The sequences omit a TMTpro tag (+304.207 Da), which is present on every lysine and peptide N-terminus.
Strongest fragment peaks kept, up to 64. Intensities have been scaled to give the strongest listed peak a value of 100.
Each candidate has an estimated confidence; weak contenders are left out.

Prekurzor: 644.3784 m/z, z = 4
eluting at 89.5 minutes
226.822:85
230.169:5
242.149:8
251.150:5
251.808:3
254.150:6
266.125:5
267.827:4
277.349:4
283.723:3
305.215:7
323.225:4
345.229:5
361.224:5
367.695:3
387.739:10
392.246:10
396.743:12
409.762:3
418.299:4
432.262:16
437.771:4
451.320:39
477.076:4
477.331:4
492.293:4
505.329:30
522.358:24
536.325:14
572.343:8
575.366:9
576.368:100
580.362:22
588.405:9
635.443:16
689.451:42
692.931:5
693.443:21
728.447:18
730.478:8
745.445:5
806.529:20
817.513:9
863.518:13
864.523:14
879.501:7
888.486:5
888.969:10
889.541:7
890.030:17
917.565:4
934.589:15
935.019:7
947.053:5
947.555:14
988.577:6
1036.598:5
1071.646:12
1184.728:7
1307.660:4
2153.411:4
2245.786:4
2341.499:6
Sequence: SIALQGNMATVIHQLIEK
Probability correct: 0.99
Modified residues: only the fixed ones | Formula: C102[13C]14H198N26[15N]4O32S | Monoisotopic mass: 2573.4860 Da | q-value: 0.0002 | Protein: Urocanate hydratase (hutU, Q6MJM2) | Species: Bdellovibrio bacteriovorus
Marked peaks: 242.149 int(LQ), 251.150 int(IH), 266.125 int(HQ), 305.215 tag ion, 392.246 b_1, 451.320 y_1, 477.331 a_2, 492.293 int(IHQL), 505.329 b_2, 536.325 y_6++, 576.368 b_3, 580.362 y_2, 689.451 b_4, 692.931 y_9++, 693.443 y_3, 728.447 y_10++, 806.529 y_4, 817.513 b_5, 879.501 y_13++, 917.565 y_5-NH3, 934.589 y_5, 935.019 y_14-NH3++, 988.577 b_7, 1071.646 y_6, 1184.728 y_7

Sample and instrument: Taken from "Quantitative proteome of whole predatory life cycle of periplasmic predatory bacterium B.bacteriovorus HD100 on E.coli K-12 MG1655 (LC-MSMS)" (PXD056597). The origin of the sample is Bdellovibrio bacteriovorus HD100. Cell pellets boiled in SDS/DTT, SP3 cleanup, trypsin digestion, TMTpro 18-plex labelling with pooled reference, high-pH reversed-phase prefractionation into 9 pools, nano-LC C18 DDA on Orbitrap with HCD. The protease used was trypsin. Instrument of acquisition: Orbitrap Fusion Lumos.